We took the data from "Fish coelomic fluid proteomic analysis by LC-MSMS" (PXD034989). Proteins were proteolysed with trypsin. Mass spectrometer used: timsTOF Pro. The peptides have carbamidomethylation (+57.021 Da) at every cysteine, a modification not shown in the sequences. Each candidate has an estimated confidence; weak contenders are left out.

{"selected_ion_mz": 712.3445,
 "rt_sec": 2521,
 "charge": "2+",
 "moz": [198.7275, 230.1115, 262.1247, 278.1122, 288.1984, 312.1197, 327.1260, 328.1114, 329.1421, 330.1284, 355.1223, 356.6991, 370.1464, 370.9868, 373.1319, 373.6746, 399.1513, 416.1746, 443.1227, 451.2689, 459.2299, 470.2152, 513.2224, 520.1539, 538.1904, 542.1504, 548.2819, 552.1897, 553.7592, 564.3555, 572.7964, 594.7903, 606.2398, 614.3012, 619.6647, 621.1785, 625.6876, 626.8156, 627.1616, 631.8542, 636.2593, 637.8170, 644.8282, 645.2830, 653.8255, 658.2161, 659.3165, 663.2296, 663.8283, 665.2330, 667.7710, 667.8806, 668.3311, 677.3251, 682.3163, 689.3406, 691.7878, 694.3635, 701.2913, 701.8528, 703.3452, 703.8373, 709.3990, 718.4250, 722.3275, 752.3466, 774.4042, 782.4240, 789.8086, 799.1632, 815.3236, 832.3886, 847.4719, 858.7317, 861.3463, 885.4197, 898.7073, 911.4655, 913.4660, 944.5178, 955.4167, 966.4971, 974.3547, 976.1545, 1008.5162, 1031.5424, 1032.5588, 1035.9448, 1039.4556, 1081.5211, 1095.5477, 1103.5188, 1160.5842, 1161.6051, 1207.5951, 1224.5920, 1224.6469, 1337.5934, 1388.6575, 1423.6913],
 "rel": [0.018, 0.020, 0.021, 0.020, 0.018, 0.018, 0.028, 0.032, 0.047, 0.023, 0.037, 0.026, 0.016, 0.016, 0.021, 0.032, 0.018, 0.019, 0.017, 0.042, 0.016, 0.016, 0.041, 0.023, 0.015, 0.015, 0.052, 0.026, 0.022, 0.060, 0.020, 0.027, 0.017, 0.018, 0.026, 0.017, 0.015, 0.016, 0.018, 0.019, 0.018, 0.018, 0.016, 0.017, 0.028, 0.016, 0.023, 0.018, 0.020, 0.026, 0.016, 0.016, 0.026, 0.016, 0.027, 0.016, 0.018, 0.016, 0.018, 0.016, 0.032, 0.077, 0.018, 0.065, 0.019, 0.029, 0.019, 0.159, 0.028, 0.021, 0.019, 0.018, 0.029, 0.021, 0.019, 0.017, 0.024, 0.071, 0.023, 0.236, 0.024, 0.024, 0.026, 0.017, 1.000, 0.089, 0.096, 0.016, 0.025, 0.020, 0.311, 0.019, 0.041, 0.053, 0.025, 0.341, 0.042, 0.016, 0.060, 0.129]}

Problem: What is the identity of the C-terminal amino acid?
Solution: Arginine (R).

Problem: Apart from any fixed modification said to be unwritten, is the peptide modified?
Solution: Yes, the peptide is modified: oxidation on M8.

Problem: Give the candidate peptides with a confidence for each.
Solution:
1. AQESPEAM[Oxidation]IYLR (almost certain, 99%)

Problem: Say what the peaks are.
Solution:
ion	m/z
y2	288.1984
y3	451.2689
y4	564.3555
y6	782.4240
y7	911.4655
y8	1008.5162
y9	1095.5477
y9^2+	548.2819
y10	1224.5920
b3	329.1421
b4	416.1746
b5	513.2224
y5-NH3	694.3635
y6-CH4SO	718.4250
y7-CH4SO	847.4719
y8-CH4SO	944.5178
b3-NH3	312.1197
b4-NH3	399.1513
b9-H2O	955.4167
prec-H2O^2+	703.3452
prec-NH3^2+	703.8373
prec	1423.6913